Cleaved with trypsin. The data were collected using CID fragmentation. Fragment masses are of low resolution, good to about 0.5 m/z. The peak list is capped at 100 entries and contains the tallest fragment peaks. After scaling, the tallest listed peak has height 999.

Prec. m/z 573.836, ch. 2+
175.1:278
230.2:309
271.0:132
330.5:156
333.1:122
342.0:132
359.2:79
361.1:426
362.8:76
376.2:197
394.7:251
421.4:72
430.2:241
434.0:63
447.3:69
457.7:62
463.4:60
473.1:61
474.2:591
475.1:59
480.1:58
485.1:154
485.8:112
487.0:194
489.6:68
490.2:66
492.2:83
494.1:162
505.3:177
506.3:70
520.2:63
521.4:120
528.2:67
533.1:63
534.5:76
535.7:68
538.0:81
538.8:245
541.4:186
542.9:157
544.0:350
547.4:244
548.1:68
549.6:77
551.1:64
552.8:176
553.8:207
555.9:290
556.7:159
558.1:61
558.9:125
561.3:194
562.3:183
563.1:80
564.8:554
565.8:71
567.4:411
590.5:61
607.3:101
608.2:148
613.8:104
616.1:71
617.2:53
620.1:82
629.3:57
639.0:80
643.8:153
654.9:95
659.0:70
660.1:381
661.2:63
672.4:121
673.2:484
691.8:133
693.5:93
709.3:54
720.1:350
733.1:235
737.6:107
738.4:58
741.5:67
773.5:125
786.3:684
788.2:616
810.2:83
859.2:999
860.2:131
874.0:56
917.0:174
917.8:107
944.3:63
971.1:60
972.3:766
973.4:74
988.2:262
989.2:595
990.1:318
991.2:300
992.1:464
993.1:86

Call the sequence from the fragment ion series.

The precursor at m/z 573.836 with charge 2+ has a neutral mass of 1145.657 Da.

y ions, from the C-terminus, starting at water plus a proton (19.018):
y1 175.1: +156.1 = R
y3 359.2: +184.1 = a gap that fits A + L/I, or P + S (order open)
y4 487.0: +127.8 = Q
y5 673.2: +186.2 = W
y6 786.3: +113.1 = L/I
From: last y ion; to: whole peptide (MH+); difference: 360.4 = M with the terminal +229.16

b ions, from the N-terminus, starting at a proton (1.007):
b1 361.1: +360.1 = M with the terminal +229.16
b2 474.2: +113.1 = L/I
b3 660.1: +185.9 = W
b4 788.2: +128.1 = Q
b5 859.2: +71.0 = A
b6 972.3: +113.1 = L/I
Gap from the last b ion to MH+ - H2O: 156.4 = R

Record: peptide [+229.1629]-MLWQALR, matched; mass 1145.658 Da, calculated. These steps cannot tell L from I.

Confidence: very strong, 99%
Interpreted peaks:
175.1	y1
359.2	y3
487.0	y4
673.2	y5
786.3	y6
361.1	b1
474.2	b2
660.1	b3
788.2	b4
859.2	b5
972.3	b6
271.0	y2-17
342.0	y3-17
333.1	a1
564.8	precursor-18^2+
475.1	b2 M+1
661.2	b3 M+1
860.2	b5 M+1
973.4	b6 M+1